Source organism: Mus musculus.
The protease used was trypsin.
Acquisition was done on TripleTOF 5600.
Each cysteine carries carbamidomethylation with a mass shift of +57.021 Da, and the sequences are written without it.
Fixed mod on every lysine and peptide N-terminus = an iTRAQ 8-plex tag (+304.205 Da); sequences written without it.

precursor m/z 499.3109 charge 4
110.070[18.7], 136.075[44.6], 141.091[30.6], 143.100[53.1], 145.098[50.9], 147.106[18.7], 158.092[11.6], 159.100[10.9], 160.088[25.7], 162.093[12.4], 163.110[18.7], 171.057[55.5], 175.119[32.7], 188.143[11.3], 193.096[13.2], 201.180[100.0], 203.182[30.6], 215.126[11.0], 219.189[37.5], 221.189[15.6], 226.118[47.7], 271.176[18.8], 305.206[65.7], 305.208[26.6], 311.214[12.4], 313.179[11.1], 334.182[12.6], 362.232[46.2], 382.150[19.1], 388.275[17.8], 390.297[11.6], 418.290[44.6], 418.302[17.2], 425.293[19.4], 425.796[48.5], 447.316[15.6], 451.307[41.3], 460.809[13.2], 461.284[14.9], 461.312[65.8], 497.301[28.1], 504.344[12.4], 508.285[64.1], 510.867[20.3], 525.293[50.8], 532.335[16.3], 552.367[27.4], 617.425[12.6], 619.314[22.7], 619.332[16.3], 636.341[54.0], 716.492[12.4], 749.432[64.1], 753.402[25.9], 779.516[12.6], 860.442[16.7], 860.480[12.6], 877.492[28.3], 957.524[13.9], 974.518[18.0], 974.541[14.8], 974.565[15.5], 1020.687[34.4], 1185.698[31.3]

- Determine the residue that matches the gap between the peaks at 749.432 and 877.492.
  The distance between the peaks is 128.060, which fits the residue mass of glutamine (Q), 128.059.

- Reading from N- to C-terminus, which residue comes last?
  The residue is arginine (R).

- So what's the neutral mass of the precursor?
  Neutral mass = 4 × (m/z − 1.00728) = 1993.214 Da.

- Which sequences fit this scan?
  IKAVPQLQGYLR [99%]

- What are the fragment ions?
  136.075 [imm(Y)], 158.092 [y1-NH3+], 175.119 [y1+], 271.176 [y2-NH3+], 390.297 [a1+], 418.302 [b1+], 425.796 [b2++], 461.312 [b3++], 508.285 [y4+], 619.314 [y5-NH3+], 636.341 [y5+], 749.432 [y6+], 877.492 [y7+], 957.524 [y8-NH3+], 974.541 [y8+], 1020.687 [b4+]